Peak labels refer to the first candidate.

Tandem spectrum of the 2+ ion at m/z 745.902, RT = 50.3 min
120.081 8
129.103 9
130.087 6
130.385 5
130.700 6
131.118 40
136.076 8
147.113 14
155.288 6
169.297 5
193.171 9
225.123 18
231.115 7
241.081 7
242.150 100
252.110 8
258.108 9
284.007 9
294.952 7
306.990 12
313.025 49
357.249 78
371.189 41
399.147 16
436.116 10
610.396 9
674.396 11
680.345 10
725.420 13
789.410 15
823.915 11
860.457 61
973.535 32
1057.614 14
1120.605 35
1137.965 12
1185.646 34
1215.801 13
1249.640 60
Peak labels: 147.113 = y1 +K, 357.249 = y3 +PL, 674.396 = y6 +M[Oxidation]GL, 789.410 = y7 +D, 860.457 = y8 +A, 973.535 = y9 +L, 1120.605 = y10 +F, 1249.640 = y11 +E, 242.150 = b2 +LQ, 371.189 = b3 +E, 129.103 = y1-18, 130.087 = y1-17, 610.396 = y6-64, 725.420 = y7-64, 1185.646 = y11-64, 680.345 = y12-18^2, 225.123 = b2-17, 258.108 = int(QE), 120.081 = immonium F
Assignment: LQEFLADM[Oxidation]GLPLK
Match confidence: very strong, 99%
Elemental formula: C68H111N15O20S
Monoisotopic mass: 1489.7851 Da
Matched intensity: 69%
Protein: Cell division control protein 45 homolog (CDC45, O75419)
Location: 311-323
Residues whose order the peaks leave open: L1-Q2, M8-L10, P11-L12

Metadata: Species sampled: Homo sapiens. The enzyme used for digestion was trypsin. How were the ions fragmented? By HCD.